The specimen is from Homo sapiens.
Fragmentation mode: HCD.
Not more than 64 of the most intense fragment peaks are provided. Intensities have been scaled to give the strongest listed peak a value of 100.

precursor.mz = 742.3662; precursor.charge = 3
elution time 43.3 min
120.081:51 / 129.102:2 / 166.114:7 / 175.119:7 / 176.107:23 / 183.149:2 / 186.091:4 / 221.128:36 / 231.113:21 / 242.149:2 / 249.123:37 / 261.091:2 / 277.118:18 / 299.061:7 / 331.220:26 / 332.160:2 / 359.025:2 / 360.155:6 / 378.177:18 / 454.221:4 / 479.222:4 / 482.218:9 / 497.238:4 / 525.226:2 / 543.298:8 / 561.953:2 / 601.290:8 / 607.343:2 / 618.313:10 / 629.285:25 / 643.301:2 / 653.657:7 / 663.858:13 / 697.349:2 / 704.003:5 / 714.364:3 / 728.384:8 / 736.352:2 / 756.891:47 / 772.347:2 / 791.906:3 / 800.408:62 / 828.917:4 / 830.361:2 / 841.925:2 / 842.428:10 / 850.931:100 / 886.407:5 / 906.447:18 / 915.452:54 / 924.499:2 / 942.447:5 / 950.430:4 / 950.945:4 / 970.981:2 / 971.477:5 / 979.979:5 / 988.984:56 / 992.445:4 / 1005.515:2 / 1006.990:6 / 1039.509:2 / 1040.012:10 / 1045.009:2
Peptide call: FTFETSGENTAVVAVEPDRR
Conf.: near certain
PTMs: none
Mass error: +0.3 ppm
Species: Homo sapiens
Measured neutral mass: 2224.077 Da
Order taken from the database: N9-E16, P17-D18
Fragment annotation: imm F at 120.08, y2^2 at 166.11, y1 at 175.12, a2 at 221.13, b2-H2O at 231.11, b2 at 249.12, internal FE at 277.12, y2 at 331.22, b3-H2O at 378.18, y4 at 543.30, y12^2 at 663.86, y13^2 at 728.38, y14^2 at 756.89, y15^2 at 800.41, y16-H2O^2 at 841.93, y16^2 at 850.93, y17-H2O^2 at 906.45, y17^2 at 915.45, y18-H2O^2 at 979.98, y18^2 at 988.98, y19^2 at 1039.51